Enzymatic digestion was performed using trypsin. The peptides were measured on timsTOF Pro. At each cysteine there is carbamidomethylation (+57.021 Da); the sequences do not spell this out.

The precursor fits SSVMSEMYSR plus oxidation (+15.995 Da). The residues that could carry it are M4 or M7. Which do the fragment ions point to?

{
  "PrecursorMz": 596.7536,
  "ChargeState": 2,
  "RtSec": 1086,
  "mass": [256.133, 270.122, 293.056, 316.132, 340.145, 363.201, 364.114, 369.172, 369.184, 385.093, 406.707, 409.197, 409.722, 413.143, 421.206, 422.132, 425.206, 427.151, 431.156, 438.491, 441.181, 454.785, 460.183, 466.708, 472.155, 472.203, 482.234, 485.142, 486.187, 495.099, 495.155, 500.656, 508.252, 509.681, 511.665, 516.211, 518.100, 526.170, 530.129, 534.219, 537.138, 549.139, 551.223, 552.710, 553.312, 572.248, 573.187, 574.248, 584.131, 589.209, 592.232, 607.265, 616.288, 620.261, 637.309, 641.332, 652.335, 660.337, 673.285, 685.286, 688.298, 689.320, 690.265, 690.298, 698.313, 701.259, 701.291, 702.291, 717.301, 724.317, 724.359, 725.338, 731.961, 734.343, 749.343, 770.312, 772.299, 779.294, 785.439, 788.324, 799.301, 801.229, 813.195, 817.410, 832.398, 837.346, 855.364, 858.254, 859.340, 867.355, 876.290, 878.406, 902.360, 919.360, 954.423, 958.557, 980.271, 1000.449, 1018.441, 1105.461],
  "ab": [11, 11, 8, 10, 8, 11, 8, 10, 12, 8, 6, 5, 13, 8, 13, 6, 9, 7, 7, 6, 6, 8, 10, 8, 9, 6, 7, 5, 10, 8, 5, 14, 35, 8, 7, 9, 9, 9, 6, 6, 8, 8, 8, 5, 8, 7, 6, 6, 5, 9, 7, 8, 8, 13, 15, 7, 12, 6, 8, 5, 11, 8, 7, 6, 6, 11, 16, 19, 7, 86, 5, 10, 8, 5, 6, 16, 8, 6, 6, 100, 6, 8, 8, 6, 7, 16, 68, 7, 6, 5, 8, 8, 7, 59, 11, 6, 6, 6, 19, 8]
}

It is M7, and not M4, that fits y4 at 572.248, y5 at 701.291 and y6 at 788.324. Site assignment: M7 (SSVMSEM(+15.99)YSR).

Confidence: 99%
Labelled peaks: y4 = 572.248; y5 = 701.291; y6 = 788.324; y7 = 919.360; y7^2 = 460.183; y8 = 1018.441; y9 = 1105.461; y4-CH4SO = 508.252; y6-H2O = 770.312; y7-CH4SO = 855.364; b8-CH4SO = 867.355; int SEM(+15.99) = 364.114; int MSEM(+15.99) = 495.155